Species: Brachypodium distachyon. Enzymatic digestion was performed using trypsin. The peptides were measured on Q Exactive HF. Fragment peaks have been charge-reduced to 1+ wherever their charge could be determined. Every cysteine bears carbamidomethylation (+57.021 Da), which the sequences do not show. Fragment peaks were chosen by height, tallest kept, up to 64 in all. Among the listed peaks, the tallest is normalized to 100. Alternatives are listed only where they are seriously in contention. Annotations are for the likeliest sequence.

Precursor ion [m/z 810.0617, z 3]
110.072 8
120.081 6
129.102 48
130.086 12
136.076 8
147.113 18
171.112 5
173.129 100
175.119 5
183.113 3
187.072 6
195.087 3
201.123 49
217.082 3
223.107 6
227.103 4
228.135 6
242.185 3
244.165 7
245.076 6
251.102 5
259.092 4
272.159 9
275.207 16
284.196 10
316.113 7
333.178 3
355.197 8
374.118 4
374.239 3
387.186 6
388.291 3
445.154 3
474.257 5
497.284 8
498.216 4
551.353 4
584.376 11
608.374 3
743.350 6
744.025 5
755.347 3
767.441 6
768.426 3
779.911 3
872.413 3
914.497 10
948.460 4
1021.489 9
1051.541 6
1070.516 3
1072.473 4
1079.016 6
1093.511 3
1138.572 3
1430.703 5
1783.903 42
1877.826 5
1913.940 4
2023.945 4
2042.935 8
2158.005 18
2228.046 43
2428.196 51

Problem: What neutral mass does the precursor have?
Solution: 2427.163 Da, where the mass equals 3 times (m/z − 1.00728).

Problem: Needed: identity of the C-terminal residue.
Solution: Lysine, i.e. K.

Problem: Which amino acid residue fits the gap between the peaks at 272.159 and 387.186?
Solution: The spacing comes out at 115.027. That corresponds to aspartate (D), residue mass 115.027.

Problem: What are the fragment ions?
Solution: 147.11 is y1, 275.21 is y2, 388.29 is y3, 551.35 is y4, 767.44 is y6, 914.50 is y7, 1051.54 is y8, 1138.57 is y9, 1783.90 is y14, 1021.49 is y16(2+), 1079.02 is y17(2+), 2228.05 is y18, 743.35 is y18(3+), 201.12 is b2, 272.16 is b3, 387.19 is b4, 1877.83 is b16, 129.10 is y1-H2O, 130.09 is y1-NH3, 948.46 is y15-NH3(2+), 2023.95 is y16-H2O, 183.11 is b2-H2O, 498.22 is b5-H2O, 173.13 is a2, 244.17 is a3, 187.07 is int AD, 217.08 is int SE, 227.10 is int EP, 242.19 is int IK, 245.08 is int DE, 259.09 is int EE, 316.11 is int ADE, 355.20 is int PEK, 374.12 is int DEE, 445.15 is int ADEE, 110.07 is immonium H, 120.08 is immonium F, 136.08 is immonium Y

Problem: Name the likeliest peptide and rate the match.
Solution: SLADEEPEKYQSHFSEYIKK
Estimated confidence: 0.99